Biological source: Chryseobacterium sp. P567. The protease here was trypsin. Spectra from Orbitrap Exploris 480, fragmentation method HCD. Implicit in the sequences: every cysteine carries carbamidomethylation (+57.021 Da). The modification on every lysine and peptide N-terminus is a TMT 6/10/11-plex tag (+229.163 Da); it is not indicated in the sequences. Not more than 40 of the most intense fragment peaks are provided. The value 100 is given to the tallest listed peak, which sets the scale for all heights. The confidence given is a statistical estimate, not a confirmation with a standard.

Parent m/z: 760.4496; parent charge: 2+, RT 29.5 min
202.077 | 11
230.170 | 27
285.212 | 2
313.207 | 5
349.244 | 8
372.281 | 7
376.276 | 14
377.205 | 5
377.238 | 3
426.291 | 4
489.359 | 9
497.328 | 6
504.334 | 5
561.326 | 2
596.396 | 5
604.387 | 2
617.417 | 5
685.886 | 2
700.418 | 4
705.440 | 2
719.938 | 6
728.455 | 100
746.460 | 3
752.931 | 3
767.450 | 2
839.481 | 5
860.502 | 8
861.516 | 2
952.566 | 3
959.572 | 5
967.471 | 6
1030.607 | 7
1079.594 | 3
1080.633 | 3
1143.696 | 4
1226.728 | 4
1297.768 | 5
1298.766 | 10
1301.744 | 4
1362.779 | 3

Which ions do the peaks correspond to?
y1+ +K at 376.276, y2+ +Q at 504.334, y3+ +L at 617.417, y4+ +E at 746.460, y5+ +N at 860.502, y6+ +V at 959.572, y7+ +A at 1030.607, y8+ +I at 1143.696, b1+ +M[Oxidation] at 377.205, b3+ +IA at 561.326, y4-H2O+ at 728.455, b2-CH4SO+ at 426.291, b3-CH4SO+ at 497.328, b4-CH4SO+ at 596.396, b6-CH4SO+ at 839.481, b7-CH4SO+ at 952.566, intact tag at 230.170

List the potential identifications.
M[Oxidation]IAVNELQK
Match confidence: almost certain

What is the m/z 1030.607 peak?
What appears at m/z 1030.607 is y7+, namely the last 7 residues (AVNELQK), charge 1+.

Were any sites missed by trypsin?
The peptide contains none.

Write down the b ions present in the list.
b1 and b3.